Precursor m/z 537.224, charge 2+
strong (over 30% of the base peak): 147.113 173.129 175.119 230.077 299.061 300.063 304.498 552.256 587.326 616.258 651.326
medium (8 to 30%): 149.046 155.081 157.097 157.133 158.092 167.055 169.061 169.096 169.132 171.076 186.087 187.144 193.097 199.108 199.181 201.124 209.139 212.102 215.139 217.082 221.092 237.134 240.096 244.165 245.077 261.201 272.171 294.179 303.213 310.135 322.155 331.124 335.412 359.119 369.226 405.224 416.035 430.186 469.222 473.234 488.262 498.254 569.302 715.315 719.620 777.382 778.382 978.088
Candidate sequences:
* GGDEVM[+15.9949]FM[+15.9949]R (99%)
Modified residues: oxidation on M6 and oxidation on M8
Elemental formula: C43H68N12O16S2
Matched intensity: 28%
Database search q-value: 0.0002
Protein's organism: Homo sapiens
Observed mass: 1072.433 Da
Order taken from the database: G1-D3
Fragment ions: 158.092 y1-NH3+, 175.119 y1+, 230.077 b3+, 322.155 y2+, 331.124 a4+, 359.119 b4+, 405.224 y3-CH4SO+, 469.222 y3+, 552.256 y4-CH4SO+, 616.258 y4+, 651.326 y5-CH4SO+

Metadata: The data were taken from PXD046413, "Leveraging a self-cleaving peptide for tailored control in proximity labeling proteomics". Material from Homo sapiens was analysed. The sample: material: cells; extract: streptavidin pull-down of biotinylated proteins. Digested with trypsin. Run on Q Exactive HF. Where isotope peaks gave a fragment's charge, it was converted to its singly charged m/z.